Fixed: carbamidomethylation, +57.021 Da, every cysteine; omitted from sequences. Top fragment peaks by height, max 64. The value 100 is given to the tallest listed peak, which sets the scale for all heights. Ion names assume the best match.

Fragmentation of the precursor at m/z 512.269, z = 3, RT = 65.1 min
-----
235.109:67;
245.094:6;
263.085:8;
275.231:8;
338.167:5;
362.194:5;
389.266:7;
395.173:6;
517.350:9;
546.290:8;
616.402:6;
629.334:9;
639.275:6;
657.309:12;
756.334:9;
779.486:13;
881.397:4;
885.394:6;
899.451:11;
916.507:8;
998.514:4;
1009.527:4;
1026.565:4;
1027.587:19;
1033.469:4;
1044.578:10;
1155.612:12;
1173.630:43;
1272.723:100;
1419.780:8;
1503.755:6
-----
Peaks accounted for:
235.109: a_2
1173.630: y_9
1155.612: y_9-H2O
1044.578: y_8
756.334: b_6
916.507: y_7
1419.780: y_11
616.402: y_5
245.094: b_2-H2O
1026.565: y_8-H2O
Proposed peptides:
- DFVEQHYVELKK | secure, 99%
Formula: C71H107N17O21; Explained intensity: 41%; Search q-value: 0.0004; From protein: NADH dehydrogenase [ubiquinone] 1 alpha subcomplex subunit 2 (ndufa2.L, A0A1L8GWZ4); Order taken from the database: F2-V3, V8-K12

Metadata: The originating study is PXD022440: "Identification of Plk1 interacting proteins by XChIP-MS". organism=Xenopus laevis. Experimental condition: material: chromatin immunoprecipitate from sperm nuclei replicated in egg extract; extract: formaldehyde cross-linked chromatin immunoprecipitation, in-gel tryptic digest. The peptides result from digestion with trypsin. Instrument: TripleTOF 4600.